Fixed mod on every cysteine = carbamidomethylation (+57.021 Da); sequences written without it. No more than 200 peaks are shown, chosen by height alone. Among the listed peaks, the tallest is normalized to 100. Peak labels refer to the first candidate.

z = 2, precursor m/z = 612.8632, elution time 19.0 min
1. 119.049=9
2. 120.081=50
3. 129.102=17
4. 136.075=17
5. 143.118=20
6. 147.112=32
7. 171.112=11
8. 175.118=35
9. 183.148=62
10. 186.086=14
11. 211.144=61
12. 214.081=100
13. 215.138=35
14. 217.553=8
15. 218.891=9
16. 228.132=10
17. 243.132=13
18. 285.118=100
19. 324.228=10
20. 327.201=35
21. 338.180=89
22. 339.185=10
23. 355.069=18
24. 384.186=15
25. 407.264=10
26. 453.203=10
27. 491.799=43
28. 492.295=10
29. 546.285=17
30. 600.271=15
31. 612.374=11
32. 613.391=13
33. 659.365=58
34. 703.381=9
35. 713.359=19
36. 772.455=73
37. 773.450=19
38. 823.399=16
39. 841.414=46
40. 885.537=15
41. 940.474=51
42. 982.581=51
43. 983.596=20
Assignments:
ion	m/z
y1	175.118
y4	546.285
y5	659.365
y6	772.455
y7	885.537
y8	982.581
y8^2+	491.799
b2	243.132
a2	215.138
PLL internal	324.228
Top hit: LEPLLLELER
Probability correct: 0.99
Molecular formula: C56H97N13O17 | Monoisotopic mass: 1223.7125 Da | Mass error: -0.6 ppm | Backbone bonds with an ion: 6 of 9 | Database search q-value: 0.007 | Neutral mass: 1223.712 Da | Order taken from the database: L1-E2, E7-E9

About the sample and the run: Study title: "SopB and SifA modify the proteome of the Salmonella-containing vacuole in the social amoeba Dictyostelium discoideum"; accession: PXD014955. The study's record names Dictyostelium discoideum and Salmonella enterica subsp. enterica serovar Typhimurium str. 14028S. Experimental condition: fraction: gel slice 4. The proteins underwent trypsin digestion. Fragmentation: HCD; instrument: Q Exactive.